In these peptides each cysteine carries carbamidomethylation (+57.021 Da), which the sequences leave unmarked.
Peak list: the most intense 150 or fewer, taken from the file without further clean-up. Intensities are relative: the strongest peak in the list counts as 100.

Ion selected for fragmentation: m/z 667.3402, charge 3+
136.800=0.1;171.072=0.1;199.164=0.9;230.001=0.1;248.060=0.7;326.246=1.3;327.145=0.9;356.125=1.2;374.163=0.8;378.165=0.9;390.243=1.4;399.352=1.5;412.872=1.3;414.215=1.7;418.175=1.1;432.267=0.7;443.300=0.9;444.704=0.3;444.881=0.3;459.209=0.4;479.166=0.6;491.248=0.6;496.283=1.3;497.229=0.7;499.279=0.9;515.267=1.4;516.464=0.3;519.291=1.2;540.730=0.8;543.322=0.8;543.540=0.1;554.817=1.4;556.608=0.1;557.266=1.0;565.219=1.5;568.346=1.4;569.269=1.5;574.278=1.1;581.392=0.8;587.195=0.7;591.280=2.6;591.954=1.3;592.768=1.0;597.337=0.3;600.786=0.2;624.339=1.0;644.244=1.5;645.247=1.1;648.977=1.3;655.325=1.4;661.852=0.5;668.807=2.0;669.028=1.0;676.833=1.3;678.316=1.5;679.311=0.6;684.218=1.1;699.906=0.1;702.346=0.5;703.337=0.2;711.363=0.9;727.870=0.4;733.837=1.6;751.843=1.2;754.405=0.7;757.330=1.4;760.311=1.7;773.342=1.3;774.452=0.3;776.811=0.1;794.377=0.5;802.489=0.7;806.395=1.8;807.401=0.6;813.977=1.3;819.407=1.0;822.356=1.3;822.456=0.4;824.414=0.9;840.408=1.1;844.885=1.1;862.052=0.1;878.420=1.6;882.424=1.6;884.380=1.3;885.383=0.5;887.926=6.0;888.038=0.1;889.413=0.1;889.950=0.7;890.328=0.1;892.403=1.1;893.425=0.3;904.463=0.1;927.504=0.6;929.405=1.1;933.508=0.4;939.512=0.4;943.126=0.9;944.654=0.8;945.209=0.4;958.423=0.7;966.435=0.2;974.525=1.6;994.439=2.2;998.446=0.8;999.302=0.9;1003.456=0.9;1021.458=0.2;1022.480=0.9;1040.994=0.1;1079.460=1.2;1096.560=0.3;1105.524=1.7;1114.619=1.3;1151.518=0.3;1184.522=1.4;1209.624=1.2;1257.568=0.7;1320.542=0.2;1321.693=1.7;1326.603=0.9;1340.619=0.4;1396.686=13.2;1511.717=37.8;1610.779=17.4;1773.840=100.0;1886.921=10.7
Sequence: LIYVDSGRVDEYASWVK (prob. 99%)
PTMs: none; Matched intensity: 65%; Backbone bonds with an ion: 9 of 16; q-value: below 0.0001; Protein: Tetratricopeptide TPR_2 repeat protein (Fjoh_2246, A5FHQ3); Residues the ladder does not order: G7-D10, E11-A13, W15-K17
Marked peaks: 1773.840 = y15; 1511.717 = y13; 1610.779 = y14; 1396.686 = y12; 1886.921 = y16; 878.420 = y15-H2O 2+; 882.424 = y7; 390.243 = b3; 655.325 = y11 2+; 591.954 = y15 3+; 519.291 = y4; 378.165 = internal-YVD; 432.267 = y3; 491.248 = internal-IYVD

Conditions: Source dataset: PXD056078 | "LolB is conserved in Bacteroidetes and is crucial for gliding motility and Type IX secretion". Derived from Flavobacterium johnsoniae. Proteolysis: trypsin. These spectra were measured on timsTOF Pro.